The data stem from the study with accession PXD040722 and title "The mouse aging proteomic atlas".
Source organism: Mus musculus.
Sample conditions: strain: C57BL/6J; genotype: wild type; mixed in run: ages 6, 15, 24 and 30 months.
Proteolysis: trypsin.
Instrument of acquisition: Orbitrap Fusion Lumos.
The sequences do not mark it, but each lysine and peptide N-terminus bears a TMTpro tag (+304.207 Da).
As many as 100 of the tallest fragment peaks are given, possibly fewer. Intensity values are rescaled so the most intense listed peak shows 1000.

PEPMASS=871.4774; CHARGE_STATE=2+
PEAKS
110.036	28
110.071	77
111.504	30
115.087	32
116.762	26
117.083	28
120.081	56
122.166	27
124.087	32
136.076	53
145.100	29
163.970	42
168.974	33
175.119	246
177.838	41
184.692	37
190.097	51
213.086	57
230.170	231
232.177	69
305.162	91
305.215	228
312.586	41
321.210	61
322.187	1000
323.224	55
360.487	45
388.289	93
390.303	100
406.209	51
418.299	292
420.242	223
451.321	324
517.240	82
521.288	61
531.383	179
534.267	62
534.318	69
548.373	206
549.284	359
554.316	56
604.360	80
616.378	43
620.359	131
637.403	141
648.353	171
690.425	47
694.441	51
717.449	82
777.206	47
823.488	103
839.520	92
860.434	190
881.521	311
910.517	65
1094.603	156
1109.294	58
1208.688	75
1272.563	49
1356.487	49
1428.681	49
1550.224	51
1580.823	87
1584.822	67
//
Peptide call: LLYESANIPDFR
P(correct): 99%
Mods: only the fixed ones
Backbone bonds with an ion: 8 of 11
Ions assigned: y1 +R = 175.119, y2 +F = 322.187, y4 +PD = 534.267, b1 +L = 418.299, b2 +L = 531.383, b3 +Y = 694.441, b4 +E = 823.488, b5 +S = 910.517, b8 +ANI = 1208.688, y2-NH3 = 305.162, y4-NH3 = 517.240, a1 = 390.303, F immonium = 120.081, Y immonium = 136.076, tag ion = 305.215